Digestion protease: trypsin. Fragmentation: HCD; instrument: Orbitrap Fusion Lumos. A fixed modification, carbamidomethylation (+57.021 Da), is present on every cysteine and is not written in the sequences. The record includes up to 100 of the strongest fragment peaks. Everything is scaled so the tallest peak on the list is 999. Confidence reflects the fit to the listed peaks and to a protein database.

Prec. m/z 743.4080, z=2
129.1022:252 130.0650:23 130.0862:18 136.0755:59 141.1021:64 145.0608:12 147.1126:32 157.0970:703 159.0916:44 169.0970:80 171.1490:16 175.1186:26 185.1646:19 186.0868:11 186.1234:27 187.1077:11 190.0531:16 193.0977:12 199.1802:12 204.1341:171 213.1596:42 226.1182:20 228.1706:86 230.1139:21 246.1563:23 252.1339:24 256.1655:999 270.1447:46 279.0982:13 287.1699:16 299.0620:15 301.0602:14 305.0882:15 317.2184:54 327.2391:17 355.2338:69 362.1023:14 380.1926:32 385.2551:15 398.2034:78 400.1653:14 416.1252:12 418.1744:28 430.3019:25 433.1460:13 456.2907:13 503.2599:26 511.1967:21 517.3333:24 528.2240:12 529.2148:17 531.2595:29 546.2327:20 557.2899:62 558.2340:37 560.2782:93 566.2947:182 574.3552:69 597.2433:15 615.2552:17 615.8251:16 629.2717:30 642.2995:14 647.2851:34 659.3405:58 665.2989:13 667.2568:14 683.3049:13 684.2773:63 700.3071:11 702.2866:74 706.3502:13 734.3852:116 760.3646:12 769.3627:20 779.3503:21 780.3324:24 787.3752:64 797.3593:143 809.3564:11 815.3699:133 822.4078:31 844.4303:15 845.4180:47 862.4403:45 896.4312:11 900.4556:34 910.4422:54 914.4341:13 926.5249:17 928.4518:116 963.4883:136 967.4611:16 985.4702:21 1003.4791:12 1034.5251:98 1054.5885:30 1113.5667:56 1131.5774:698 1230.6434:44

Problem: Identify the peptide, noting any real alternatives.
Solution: [Carbamyl]-LVVPATQCGSLIGK
ID confidence: strong, 85%
Runners-up: anything else - very weak, 15%

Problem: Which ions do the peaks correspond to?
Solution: a1 129.1022, y1-NH3 130.0862, int. PA-CO 141.1021, int. GS 145.0608, y1 147.1126, b1 157.0970, int. PA 169.0970, y2-H2O 186.1234, y2-NH3 187.1077, y2 204.1341, a2 228.1706, int. TQ 230.1139, int. PAT-H2O 252.1339, b2 256.1655, int. PAT 270.1447, y3 317.2184, a3 327.2391, b3 355.2338, int. PATQ 398.2034, int. CGSL 418.1744, y4 430.3019, int. QCGS 433.1460, y5 517.3333, y11-H2O++ 557.2899, int. PATQC 558.2340, y11++ 566.2947, y6 574.3552, int. PATQCG 615.2552, y12++ 615.8251, y7 734.3852, y8-H2O 844.4303, y8-NH3 845.4180, y8 862.4403, y9 963.4883, y10 1034.5251, y11-H2O 1113.5667, y11 1131.5774, y12 1230.6434

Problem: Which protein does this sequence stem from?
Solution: Poly(rC)-binding protein 1 (PCBP1, Q15365), residues 102 to 115.

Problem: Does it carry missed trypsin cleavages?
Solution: No missed sites.

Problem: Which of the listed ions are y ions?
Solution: y1, y2, y3, y4, y5, y6, y7, y8, y9, y10, y11 and y12.